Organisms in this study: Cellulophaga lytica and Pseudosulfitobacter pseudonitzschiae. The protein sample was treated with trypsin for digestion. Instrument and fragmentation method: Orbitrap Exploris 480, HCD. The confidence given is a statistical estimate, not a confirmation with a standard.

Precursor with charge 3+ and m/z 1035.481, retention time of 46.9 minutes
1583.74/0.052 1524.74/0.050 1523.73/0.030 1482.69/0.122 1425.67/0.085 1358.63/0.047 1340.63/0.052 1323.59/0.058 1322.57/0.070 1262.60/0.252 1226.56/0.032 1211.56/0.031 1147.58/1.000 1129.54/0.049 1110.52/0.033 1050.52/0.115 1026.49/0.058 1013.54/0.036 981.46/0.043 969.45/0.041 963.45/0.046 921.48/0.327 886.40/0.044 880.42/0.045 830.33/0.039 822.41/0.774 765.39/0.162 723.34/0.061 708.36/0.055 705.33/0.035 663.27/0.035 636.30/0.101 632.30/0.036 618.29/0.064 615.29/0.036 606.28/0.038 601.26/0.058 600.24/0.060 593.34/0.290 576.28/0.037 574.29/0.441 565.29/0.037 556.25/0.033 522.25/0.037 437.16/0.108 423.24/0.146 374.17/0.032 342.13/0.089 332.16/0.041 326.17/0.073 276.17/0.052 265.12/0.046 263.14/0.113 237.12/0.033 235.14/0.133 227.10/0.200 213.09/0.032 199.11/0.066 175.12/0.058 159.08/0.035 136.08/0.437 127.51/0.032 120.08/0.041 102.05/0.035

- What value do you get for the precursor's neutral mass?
  3103.421 Da [(m/z − 1.00728) × 3].

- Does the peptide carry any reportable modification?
  No.

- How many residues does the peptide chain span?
  The peptide is 28 residues long.

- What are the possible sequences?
    YVSATNPFTFTEYTGYDPEVGGDGIFTR (0.99)

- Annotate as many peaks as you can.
  imm(E) at 102.05 | imm(F) at 120.08 | imm(Y) at 136.08 | internal SA at 159.08 | y1 at 175.12 | internal PE-CO at 199.11 | internal DP at 213.09 | internal PE at 227.10 | a2 at 235.14 | internal YT-CO at 237.12 | b2 at 263.14 | internal YT at 265.12 | y2 at 276.17 | internal PEV at 326.17 | b3-H2O at 332.16 | internal DPE at 342.13 | y3 at 423.24 | internal TGYD at 437.16 | b5 at 522.25 | y11-H2O^2 at 565.29 | y11^2 at 574.29 | y5 at 593.34 | b6-H2O at 618.29 | b6 at 636.30 | y6 at 708.36 | internal PFTFTE at 723.34 | y7 at 765.39 | y8 at 822.41 | b8 at 880.42 | y9 at 921.48 | b9-H2O at 963.45 | b9 at 981.46 | y10 at 1050.52 | b10-H2O at 1110.52 | y11-H2O at 1129.54 | y11 at 1147.58 | b11-H2O at 1211.56 | y22-NH3^2 at 1226.56 | y12 at 1262.60 | b12-H2O at 1340.63 | b12 at 1358.63 | y13 at 1425.67 | y14 at 1482.69 | y15 at 1583.74

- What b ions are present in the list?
  b2, b5, b6, b8, b9 and b12.